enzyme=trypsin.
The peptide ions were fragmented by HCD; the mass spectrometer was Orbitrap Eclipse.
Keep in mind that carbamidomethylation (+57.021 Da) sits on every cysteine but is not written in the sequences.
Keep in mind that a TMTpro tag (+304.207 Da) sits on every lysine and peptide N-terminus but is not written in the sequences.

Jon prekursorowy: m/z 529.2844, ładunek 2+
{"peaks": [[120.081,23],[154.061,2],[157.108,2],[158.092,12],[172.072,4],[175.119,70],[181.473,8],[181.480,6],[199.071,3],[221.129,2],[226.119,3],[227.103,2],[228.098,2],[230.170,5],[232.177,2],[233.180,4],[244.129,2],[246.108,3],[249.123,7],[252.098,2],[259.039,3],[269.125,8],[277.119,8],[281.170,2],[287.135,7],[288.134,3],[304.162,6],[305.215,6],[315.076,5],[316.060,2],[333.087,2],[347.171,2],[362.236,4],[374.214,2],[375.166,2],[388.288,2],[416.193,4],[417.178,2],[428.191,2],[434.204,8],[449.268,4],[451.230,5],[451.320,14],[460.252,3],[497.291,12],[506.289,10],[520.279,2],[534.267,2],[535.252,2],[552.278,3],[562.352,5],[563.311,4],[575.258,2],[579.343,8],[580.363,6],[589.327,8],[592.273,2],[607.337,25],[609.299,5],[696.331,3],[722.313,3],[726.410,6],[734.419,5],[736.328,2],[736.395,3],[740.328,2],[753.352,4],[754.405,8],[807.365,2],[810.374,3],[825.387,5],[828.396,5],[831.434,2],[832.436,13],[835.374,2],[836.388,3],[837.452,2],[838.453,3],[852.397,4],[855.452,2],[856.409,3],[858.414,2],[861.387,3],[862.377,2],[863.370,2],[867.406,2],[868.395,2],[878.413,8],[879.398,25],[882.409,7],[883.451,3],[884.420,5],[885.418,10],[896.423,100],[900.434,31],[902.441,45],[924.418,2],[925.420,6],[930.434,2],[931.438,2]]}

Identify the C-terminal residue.
Arginine, symbol R.

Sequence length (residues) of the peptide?
Residues: 7.

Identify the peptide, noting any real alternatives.
1) GSGTFER (confidence 99%)

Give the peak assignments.
120.08 = F immonium; 157.11 = y1-H2O; 158.09 = y1-NH3; 175.12 = y1; 228.10 = int. SGT-H2O; 246.11 = int. SGT; 287.14 = y2-NH3; 304.16 = y2; 305.22 = cleaved tag; 362.24 = b1; 434.20 = y3-NH3; 449.27 = b2; 451.23 = y3; 506.29 = b3; 520.28 = parent-H2O^2; 534.27 = y4-H2O; 535.25 = y4-NH3; 552.28 = y4; 579.34 = a4; 589.33 = b4-H2O; 592.27 = y5-NH3; 607.34 = b4; 609.30 = y5; 696.33 = y6; 726.41 = a5; 736.40 = b5-H2O; 754.41 = b5; 855.45 = a6; 883.45 = b6